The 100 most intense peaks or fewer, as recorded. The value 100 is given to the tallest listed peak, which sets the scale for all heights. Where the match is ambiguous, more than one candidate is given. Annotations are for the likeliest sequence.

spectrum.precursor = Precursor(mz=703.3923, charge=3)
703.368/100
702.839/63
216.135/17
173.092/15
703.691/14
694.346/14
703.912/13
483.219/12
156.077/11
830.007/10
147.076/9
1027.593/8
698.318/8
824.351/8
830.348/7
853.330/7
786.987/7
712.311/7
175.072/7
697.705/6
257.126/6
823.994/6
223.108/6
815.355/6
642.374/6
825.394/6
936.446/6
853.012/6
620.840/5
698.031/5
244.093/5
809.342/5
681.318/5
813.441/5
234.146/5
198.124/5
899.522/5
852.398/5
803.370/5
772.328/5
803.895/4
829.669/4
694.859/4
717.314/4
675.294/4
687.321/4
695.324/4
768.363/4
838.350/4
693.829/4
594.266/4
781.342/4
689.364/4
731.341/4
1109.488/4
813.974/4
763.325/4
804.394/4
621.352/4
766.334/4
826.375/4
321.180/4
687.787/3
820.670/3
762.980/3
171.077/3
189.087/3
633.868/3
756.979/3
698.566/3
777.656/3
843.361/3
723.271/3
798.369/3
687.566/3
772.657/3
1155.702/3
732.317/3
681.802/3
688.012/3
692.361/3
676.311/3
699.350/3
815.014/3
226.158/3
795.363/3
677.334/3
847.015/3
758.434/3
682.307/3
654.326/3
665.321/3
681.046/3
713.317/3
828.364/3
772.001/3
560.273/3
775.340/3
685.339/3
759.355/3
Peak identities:
- 156.077: y1
- 257.126: y2
- 483.219: y4
- 825.394: y7
- 1027.593: b9
- 1155.702: b10
- 642.374: b11^2
- 936.446: y8-17
- 633.868: b11-17^2
- 853.012: b15-18^2
- 697.705: parent-17^3
Match: GKLRSPFLQKQLTQPETH (strong, 90%)
Formula: C94H154N28O27 | Error: +0.6 ppm | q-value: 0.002 | Source protein: Drebrin-like protein (DBNL, Q9UJU6) | Species: Homo sapiens | Neutral mass: 2107.155 Da

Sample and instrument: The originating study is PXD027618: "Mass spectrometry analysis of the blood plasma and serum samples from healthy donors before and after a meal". Source species: Homo sapiens. Conditions of this sample: material: blood serum; clinical group: healthy; extract: endogenous peptides (below 10 kDa ultrafiltrate, C18 desalted). Protease: none. For these measurements the instrument was Q Exactive HF.